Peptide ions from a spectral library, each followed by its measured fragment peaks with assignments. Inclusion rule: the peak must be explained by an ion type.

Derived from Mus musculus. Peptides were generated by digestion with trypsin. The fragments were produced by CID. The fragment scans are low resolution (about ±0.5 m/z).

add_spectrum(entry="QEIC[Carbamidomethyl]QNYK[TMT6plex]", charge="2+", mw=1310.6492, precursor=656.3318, peaks=[(258.12, 2, "b2"), (354.23, 2, "b3-NH3"), (371.23, 4, "b3"), (376.29, 25, "y1"), (471.21, 15, "y5++"), (514.07, 4, "b4-NH3"), (527.79, 8, "y6++"), (539.35, 12, "y2"), (636.40, 3, "y3-NH3"), (647.43, 100, "parent-H2O++"), (653.25, 4, "y3"), (756.40, 4, "b6-NH3"), (764.38, 3, "y4-NH3"), (919.39, 16, "b7-NH3"), (936.31, 3, "b7"), (941.38, 9, "y5"), (942.47, 1, "y5 isotope"), (1054.55, 7, "y6")])
How sure: 0.99

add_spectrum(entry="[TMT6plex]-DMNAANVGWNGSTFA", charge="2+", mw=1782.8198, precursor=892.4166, peaks=[(596.09, 8, "y6"), (661.11, 4, "b4"), (732.20, 12, "b5"), (765.22, 16, "y7-NH3"), (782.15, 3, "y7"), (839.01, 100, "y8"), (846.19, 11, "b6"), (847.28, 4, "b6 isotope"), (883.42, 13, "parent-H2O++"), (938.22, 7, "y9"), (945.25, 33, "b7"), (946.40, 3, "b7 isotope"), (1123.24, 3, "y11"), (1188.36, 10, "b9"), (1189.33, 3, "b9 isotope"), (1302.48, 5, "b10"), (1446.45, 3, "b12"), (1547.65, 2, "b13")])
How sure: 0.99

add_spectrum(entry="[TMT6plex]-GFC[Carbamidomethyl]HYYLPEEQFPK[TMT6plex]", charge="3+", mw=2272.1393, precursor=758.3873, peaks=[(376.30, 5, "y1"), (434.08, 4, "b2"), (447.93, 19, "b5++"), (473.31, 65, "y2"), (474.28, 14, "y2 isotope"), (529.47, 48, "b6++"), (552.55, 52, "y7++"), (585.64, 33, "b7++"), (609.09, 9, "y8++"), (620.32, 19, "y3"), (621.39, 7, "y3 isotope"), (634.31, 2, "b8++"), (699.12, 14, "b9++"), (731.16, 7, "b4"), (748.32, 9, "y4"), (827.17, 23, "b11++"), (877.38, 5, "y5"), (878.55, 3, "y5 isotope"), (894.38, 3, "b5"), (901.21, 100, "b12++"), (1057.33, 5, "b6"), (1103.42, 27, "y7"), (1104.41, 21, "y7 isotope"), (1170.44, 24, "b7"), (1171.44, 22, "b7 isotope"), (1216.60, 3, "y8")])
How sure: 0.99

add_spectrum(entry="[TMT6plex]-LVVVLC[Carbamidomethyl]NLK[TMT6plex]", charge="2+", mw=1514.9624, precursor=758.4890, peaks=[(315.32, 18, "a1"), (343.28, 44, "b1"), (376.25, 33, "y1"), (414.33, 8, "a2"), (442.30, 69, "b2"), (489.31, 17, "y2"), (513.40, 6, "a3"), (541.33, 83, "b3"), (603.28, 24, "y3"), (612.48, 6, "a4"), (640.34, 92, "b4"), (745.42, 8, "y4-H2O"), (749.67, 100, "parent-H2O++"), (753.32, 21, "b5"), (763.32, 55, "y4"), (876.32, 76, "y5"), (877.21, 13, "y5 isotope"), (885.54, 6, "a6"), (913.42, 16, "b6"), (975.41, 79, "y6"), (976.46, 11, "y6 isotope"), (1027.50, 16, "b7"), (1074.61, 87, "y7"), (1140.63, 25, "b8"), (1173.73, 74, "y8")])
How sure: 0.99